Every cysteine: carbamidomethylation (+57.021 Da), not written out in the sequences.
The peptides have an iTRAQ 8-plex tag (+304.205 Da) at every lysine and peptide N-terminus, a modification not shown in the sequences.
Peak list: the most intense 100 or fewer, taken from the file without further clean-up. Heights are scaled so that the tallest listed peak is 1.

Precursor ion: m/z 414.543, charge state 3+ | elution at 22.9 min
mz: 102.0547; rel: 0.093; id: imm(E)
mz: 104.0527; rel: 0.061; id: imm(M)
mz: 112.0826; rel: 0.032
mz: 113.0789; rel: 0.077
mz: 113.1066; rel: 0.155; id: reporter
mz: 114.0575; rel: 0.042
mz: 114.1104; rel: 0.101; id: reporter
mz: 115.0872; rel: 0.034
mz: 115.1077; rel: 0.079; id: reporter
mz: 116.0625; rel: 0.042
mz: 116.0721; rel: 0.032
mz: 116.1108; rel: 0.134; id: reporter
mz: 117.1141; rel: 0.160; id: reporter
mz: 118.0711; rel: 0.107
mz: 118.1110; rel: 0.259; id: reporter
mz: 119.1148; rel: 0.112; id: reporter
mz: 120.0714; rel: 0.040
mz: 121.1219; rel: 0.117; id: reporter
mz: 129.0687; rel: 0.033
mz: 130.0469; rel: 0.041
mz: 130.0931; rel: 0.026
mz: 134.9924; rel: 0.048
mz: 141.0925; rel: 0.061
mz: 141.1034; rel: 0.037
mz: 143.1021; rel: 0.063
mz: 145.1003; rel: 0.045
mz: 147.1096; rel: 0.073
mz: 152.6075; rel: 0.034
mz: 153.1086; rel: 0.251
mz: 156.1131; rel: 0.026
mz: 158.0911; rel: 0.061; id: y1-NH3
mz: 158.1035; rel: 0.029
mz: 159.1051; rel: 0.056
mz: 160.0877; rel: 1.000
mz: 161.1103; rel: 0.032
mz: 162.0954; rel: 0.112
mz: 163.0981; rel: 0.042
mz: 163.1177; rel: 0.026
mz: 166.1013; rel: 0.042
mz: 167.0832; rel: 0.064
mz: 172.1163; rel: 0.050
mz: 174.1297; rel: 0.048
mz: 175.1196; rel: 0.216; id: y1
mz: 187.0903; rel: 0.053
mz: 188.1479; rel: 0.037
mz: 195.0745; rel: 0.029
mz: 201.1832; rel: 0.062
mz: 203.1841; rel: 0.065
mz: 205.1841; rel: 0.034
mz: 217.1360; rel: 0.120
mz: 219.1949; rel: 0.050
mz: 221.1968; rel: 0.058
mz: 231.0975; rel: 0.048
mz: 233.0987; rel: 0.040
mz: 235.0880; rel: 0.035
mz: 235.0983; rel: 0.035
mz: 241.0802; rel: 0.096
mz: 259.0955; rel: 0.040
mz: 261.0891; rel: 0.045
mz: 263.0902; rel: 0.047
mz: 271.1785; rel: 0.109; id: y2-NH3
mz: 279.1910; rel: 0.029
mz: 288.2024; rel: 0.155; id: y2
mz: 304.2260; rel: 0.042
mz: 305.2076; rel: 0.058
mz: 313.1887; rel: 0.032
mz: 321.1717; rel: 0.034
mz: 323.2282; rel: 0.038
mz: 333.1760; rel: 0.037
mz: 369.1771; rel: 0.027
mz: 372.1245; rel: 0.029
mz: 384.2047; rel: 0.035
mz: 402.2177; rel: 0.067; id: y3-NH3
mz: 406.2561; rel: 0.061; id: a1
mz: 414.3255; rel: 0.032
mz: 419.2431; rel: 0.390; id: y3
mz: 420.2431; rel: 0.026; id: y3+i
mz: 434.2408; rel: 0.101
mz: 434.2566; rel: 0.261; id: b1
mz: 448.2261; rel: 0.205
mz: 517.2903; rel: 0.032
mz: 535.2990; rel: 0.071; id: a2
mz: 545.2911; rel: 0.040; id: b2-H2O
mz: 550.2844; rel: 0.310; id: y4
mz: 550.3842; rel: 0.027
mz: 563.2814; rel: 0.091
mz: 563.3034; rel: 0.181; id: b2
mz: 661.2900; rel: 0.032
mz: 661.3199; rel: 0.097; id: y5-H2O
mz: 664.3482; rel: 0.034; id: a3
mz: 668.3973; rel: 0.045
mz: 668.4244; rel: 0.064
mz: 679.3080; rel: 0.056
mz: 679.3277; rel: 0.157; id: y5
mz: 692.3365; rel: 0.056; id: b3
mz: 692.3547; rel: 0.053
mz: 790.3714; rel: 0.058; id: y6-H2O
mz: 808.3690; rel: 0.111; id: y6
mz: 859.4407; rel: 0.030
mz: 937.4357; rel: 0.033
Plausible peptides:
1) EEEMMIR: near certain, 99%
Chemical formula: C44[13C]7H88N13[15N]O17S2
Theoretical neutral mass: 1240.6098 Da
Cleavages seen: 6 of 6
From protein: Splicing factor, proline- and glutamine-rich (Sfpq, Q8VIJ6)
Neutral mass: 1240.607 Da
Stretches of unproven order: none

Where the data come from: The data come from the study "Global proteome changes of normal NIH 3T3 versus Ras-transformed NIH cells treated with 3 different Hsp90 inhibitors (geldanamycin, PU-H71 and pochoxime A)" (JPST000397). The sample derives from Mus musculus. Recorded for this sample: material: cultured fibroblast cells; time: 24 h treatment; medium: DMEM with 10% fetal bovine serum; mixed in run: normal NIH-3T3 and Ras-transformed NIH-3T3 cells treated with vehicle (DMSO), geldanamycin, PU-H71 or pochoxime A. Digestion: trypsin. Spectrometer: TripleTOF 5600.